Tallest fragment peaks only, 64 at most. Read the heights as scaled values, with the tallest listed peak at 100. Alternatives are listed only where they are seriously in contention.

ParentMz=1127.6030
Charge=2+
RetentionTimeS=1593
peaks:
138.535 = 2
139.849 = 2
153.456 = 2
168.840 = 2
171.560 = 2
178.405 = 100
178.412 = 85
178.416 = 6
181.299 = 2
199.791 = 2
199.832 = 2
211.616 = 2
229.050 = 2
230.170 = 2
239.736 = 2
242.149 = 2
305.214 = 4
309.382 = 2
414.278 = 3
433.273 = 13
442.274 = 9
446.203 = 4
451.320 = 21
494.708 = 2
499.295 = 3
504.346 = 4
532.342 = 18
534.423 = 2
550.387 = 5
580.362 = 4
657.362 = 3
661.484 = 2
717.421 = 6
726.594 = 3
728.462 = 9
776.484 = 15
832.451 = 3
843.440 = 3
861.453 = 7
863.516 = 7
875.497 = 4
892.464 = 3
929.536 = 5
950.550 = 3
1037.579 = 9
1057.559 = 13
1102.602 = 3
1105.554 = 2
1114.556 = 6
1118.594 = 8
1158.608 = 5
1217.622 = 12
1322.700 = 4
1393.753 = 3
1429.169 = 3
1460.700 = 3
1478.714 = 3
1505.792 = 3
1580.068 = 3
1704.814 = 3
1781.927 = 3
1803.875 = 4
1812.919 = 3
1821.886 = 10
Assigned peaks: [(242.149, "int(AGI)"), (305.214, "tag ion"), (414.278, "a1"), (442.274, "b1"), (451.320, "y1"), (499.295, "b2"), (550.387, "y2"), (657.362, "b4"), (776.484, "y4"), (843.440, "b6-H2O"), (861.453, "b6"), (863.516, "y5"), (950.550, "y6"), (1037.579, "y7"), (1102.602, "b9"), (1118.594, "parent-H2O++"), (1217.622, "b10"), (1322.700, "y10"), (1393.753, "y11"), (1460.700, "b13-H2O"), (1478.714, "b13"), (1704.814, "b15"), (1803.875, "b16"), (1812.919, "y16")]
Best match: (tmtpro)-HGGTGFAGIDSSSPEVK(tmtpro) - very strong, 99%
Modified residues: a TMTpro tag on the N-terminus and a TMTpro tag on K17 | Chemical formula: C86[13C]14H158N22[15N]4O32 | Monoisotopic mass: 2253.1887 Da | Error: +1.2 ppm | Explained intensity: 29% | Backbone bonds with an ion: 12 of 16 | Protein match: Poly(rC)-binding protein 1 (PCBP1, Q15365) | Position in protein: 252-268 | Measured neutral mass: 2253.191 Da

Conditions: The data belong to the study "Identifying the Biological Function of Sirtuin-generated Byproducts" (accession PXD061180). Sample organism: Homo sapiens. Experimental condition: strain: HCT116; material: cell lysate; extract: soluble fraction after 48-58 °C heat gradient; multiplexed treatments: water control, O-acetyl-ADP-ribose, ADP-ribose, nicotinamide, NAD, AMP (1 mM each). The proteins underwent trypsin digestion. Acquired on Orbitrap Fusion Lumos with HCD.